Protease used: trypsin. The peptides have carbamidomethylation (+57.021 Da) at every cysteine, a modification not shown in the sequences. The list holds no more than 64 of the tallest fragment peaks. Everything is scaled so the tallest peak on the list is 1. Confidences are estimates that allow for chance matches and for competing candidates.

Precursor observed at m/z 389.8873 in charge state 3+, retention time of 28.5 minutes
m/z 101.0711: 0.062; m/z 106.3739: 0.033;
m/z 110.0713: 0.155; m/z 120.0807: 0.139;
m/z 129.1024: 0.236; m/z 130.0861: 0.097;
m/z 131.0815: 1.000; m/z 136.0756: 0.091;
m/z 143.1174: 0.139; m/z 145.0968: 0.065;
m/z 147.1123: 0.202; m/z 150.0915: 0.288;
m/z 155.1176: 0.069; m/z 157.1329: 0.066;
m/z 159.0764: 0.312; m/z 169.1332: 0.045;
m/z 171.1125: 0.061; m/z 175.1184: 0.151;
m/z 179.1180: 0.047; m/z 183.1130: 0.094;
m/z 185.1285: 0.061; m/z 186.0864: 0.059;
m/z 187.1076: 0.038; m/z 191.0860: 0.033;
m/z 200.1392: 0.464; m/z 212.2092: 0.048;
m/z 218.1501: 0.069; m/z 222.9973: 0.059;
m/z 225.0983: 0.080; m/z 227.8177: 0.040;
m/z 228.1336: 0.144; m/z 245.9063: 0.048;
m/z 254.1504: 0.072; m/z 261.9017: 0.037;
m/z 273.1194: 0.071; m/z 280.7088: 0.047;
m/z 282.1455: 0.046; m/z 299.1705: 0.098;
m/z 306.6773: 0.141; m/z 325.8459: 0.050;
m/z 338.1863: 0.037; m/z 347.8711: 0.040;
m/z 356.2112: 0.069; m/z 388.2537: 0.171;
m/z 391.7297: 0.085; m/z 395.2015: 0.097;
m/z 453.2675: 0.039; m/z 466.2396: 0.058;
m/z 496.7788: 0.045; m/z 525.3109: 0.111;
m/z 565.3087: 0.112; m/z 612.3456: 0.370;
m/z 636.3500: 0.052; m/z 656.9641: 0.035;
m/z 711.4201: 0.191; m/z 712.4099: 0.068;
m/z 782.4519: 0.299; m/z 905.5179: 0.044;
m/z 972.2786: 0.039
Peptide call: SANLAVSHGLAK (secure, 99%)
Modified residues: none
Molecular formula: C50H86N16O16
Error: -0.6 ppm
Explained intensity: 70%
Backbone bonds with an ion: 9 of 11
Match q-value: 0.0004
Order taken from the database: S1-A2, G9-L10
Fragment annotation:
- 147.11: y1
- 218.15: y2
- 388.25: y4
- 525.31: y5
- 612.35: y6
- 306.68: y6++
- 711.42: y7
- 356.21: y7++
- 782.45: y8
- 391.73: y8++
- 159.08: b2
- 273.12: b3
- 129.10: y1-H2O
- 130.09: y1-NH3
- 200.14: y2-H2O
- 496.78: y10-NH3++
- 131.08: a2
- 143.12: internal AV-CO
- 157.13: internal LA-CO
- 171.11: internal AV
- 185.13: internal LA
- 186.09: internal AN
- 187.11: internal VS
- 225.10: internal SH
- 228.13: internal NL
- 299.17: internal ANL
- 395.20: internal AVSH
- 110.07: imm(H)